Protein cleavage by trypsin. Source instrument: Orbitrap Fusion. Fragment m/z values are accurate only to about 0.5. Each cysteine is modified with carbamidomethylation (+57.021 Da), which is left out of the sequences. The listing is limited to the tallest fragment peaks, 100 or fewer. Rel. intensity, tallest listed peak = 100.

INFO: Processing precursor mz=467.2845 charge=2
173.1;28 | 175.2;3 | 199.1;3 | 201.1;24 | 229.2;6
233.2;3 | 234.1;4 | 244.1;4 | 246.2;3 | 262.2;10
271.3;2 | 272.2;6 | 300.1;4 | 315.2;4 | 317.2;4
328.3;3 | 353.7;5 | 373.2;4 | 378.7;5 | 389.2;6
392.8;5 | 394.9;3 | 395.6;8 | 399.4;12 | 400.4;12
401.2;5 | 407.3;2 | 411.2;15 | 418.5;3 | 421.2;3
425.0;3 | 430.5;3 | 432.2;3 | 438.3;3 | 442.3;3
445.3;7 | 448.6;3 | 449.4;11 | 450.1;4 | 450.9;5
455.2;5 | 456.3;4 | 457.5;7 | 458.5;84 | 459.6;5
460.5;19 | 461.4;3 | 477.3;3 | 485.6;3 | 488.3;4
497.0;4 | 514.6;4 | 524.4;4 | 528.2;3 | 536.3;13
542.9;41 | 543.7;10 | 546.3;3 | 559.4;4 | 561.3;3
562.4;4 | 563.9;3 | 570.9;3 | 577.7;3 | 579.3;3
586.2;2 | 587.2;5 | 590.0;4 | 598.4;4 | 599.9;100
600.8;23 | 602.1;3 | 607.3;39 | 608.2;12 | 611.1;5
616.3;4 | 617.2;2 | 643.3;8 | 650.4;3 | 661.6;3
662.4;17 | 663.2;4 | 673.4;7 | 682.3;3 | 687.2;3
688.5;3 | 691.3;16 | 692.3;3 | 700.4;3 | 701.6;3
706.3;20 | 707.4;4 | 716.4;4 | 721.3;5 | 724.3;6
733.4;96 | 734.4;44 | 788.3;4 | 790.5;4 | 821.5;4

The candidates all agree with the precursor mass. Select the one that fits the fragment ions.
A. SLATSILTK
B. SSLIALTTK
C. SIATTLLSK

Answer: C, SIATTLLSK.

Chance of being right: 0.95
Assigned peaks:
173.1,a2
201.1,b2
234.1,y2
244.1,a3
373.2,b4
458.5,precursor-H2O++
460.5,y4
461.4,y4 M+1
587.2,b6
662.4,y6
663.2,y6 M+1
700.4,b7
733.4,y7
734.4,y7 M+1